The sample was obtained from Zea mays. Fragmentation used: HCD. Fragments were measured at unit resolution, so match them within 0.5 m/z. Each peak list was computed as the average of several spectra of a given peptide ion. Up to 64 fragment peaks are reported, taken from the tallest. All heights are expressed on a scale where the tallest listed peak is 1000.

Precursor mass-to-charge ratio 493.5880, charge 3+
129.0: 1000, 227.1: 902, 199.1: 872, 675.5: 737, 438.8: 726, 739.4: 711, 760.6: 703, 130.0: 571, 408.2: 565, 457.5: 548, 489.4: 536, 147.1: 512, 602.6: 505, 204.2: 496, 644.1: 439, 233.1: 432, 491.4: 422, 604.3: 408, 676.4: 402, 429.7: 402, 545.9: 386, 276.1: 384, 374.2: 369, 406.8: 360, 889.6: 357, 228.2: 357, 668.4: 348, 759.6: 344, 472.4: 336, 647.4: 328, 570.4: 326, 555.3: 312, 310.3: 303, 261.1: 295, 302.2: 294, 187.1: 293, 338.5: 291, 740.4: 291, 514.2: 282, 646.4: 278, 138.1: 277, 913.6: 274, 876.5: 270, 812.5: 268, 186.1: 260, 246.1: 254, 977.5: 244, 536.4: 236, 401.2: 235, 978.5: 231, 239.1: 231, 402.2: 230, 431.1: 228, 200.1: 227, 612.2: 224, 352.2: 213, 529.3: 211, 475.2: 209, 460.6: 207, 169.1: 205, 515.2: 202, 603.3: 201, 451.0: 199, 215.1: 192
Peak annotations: 129.0 [b2]; 438.8 [y8++]; 739.4 [y7]; 408.2 [y4]; 489.4 [y9++]; 147.1 [y1]; 602.6 [y11++]; 204.2 [y2]; 545.9 [y10++]; 276.1 [b3]; 668.4 [y6]; 555.3 [y5]; 187.1 [y2-NH3]; 876.5 [y8]; 186.1 [y2-H2O]; 977.5 [y9]; 536.4 [b10++]; 603.3 [b6]; 451.0 [y12+++]
Sequence: GAM[Oxidation]LLTHALM[Oxidation]GFGK 99%
Molecular formula: C65H107N17O18S2; Monoisotopic mass: 1477.7421 Da; Intensity explained: 34%